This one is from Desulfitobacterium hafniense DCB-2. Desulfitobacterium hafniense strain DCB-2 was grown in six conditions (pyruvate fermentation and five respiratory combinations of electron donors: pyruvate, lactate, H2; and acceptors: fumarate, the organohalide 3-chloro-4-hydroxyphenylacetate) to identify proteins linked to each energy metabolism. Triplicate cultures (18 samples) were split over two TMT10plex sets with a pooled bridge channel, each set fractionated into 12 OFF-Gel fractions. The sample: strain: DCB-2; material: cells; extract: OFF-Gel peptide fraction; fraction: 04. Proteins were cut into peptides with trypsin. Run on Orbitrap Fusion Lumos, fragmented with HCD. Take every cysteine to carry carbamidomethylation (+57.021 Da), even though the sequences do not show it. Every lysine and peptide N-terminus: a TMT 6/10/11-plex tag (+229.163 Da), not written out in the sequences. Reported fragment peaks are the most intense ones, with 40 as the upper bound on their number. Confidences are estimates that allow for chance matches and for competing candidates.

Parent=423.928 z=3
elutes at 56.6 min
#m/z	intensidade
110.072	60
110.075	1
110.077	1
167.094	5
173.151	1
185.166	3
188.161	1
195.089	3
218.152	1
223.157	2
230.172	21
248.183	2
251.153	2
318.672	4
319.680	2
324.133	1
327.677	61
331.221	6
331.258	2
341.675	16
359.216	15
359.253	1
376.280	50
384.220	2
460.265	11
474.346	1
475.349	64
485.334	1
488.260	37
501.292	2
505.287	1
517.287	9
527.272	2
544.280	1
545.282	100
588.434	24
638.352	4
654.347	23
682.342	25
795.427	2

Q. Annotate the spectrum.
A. 545.282 (b3) | 475.349 (y2) | 110.072 (immonium H) | 376.280 (y1) | 488.260 (b2) | 682.342 (b4) | 588.434 (y3) | 654.347 (a4) | 230.172 (whole tag) | 341.675 (b4(2+)) | 359.216 (b1) | 460.265 (a2) | 517.287 (a3) | 331.221 (a1) | 167.094 (int GH-CO) | 195.089 (int GH) | 223.157 (int HL-CO) | 795.427 (b5) | 527.272 (b3-H2O) | 251.153 (int HL) | 324.133 (int EGH) | 359.253 (y1-NH3)

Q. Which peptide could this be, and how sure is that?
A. EEGHLVK
ID confidence: near certain

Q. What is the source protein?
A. Stage 0 sporulation protein A homolog (Dhaf_4841, B8FZ84), residues 23 to 29.

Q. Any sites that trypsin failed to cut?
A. No.